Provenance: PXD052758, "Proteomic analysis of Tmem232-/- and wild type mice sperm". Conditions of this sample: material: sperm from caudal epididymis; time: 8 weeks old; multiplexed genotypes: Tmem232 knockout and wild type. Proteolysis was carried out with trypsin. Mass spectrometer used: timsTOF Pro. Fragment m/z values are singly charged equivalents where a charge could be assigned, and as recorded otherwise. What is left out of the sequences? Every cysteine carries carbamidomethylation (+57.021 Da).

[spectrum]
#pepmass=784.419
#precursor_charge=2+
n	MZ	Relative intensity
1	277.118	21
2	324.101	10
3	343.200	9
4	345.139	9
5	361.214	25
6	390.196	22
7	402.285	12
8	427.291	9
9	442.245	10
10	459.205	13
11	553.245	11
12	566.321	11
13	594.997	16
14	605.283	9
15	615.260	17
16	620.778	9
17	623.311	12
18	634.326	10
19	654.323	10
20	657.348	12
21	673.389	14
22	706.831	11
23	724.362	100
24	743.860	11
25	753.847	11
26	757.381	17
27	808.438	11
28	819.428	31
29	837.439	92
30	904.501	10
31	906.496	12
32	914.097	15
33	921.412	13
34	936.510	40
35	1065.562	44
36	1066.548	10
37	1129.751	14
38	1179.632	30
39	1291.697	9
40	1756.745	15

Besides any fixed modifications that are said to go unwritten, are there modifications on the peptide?
Nope.

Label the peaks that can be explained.
277.118 -> b2+ | 343.200 -> y3-H2O+ | 361.214 -> y3+ | 390.196 -> b3+ | 623.311 -> y5+ | 724.362 -> y6+ | 819.428 -> y7-H2O+ | 837.439 -> y7+ | 936.510 -> y8+ | 1065.562 -> y9+ | 1291.697 -> y11+

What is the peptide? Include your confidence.
* FELLEVLTFDSVR: almost certain, 99%

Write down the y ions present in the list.
y3, y5, y6, y7, y8, y9 and y11.